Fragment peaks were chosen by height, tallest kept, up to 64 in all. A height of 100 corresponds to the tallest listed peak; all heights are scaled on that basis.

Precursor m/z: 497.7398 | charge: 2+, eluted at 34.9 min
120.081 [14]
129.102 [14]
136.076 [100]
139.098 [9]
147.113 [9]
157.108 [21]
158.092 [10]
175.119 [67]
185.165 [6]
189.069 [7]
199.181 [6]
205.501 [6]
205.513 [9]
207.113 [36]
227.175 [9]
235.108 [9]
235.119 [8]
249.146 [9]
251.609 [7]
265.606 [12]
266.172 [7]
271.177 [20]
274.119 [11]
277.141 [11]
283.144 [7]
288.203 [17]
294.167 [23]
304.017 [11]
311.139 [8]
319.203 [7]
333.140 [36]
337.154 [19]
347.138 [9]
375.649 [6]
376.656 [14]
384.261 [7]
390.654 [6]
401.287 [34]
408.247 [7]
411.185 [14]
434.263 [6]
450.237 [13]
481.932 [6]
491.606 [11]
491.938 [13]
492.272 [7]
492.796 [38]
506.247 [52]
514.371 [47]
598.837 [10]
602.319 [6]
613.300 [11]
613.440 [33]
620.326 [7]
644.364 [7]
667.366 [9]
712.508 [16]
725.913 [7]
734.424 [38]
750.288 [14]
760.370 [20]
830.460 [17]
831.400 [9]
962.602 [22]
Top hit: YAFYLSCK - good
Chemical formula: C48H67N9O12S; Mass error: +2.1 ppm; Share of listed intensity explained: 24%; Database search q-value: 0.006; Source protein: NACHT, LRR and PYD domains-containing protein 7 (NLRP7, Q8WX94); Residues: 206-213; Order not fixed by the main ion series: S6-C7
Peaks accounted for:
120.081 [14] (immonium F)
129.102 [14] (y1-18)
136.076 [100] (immonium Y)
139.098 [9] (?)
147.113 [9] (y1)
157.108 [21] (?)
158.092 [10] (?)
175.119 [67] (?)
185.165 [6] (?)
189.069 [7] (?)
199.181 [6] (?)
205.501 [6] (?)
205.513 [9] (?)
207.113 [36] (a2)
227.175 [9] (?)
235.108 [9] (b2)
235.119 [8] (?)
249.146 [9] (?)
251.609 [7] (?)
265.606 [12] (?)
266.172 [7] (?)
271.177 [20] (?)
274.119 [11] (?)
277.141 [11] (?)
283.144 [7] (?)
288.203 [17] (?)
294.167 [23] (?)
304.017 [11] (?)
311.139 [8] (?)
319.203 [7] (?)
333.140 [36] (?)
337.154 [19] (y3)
347.138 [9] (?)
375.649 [6] (?)
376.656 [14] (?)
384.261 [7] (?)
390.654 [6] (?)
401.287 [34] (?)
408.247 [7] (?)
411.185 [14] (?)
434.263 [6] (?)
450.237 [13] (y4)
481.932 [6] (?)
491.606 [11] (?)
491.938 [13] (?)
492.272 [7] (?)
492.796 [38] (?)
506.247 [52] (?)
514.371 [47] (?)
598.837 [10] (?)
602.319 [6] (?)
613.300 [11] (y5)
613.440 [33] (?)
620.326 [7] (?)
644.364 [7] (?)
667.366 [9] (?)
712.508 [16] (?)
725.913 [7] (?)
734.424 [38] (?)
750.288 [14] (?)
760.370 [20] (y6)
830.460 [17] (?)
831.400 [9] (y7)
962.602 [22] (?)

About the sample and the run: The sample was prepared from Homo sapiens. Experimental condition: material: oocyte (single cell); time: germinal vesicle stage; treatment: none (immature). Protease: trypsin. Instrument = Q Exactive HF; fragmentation = HCD.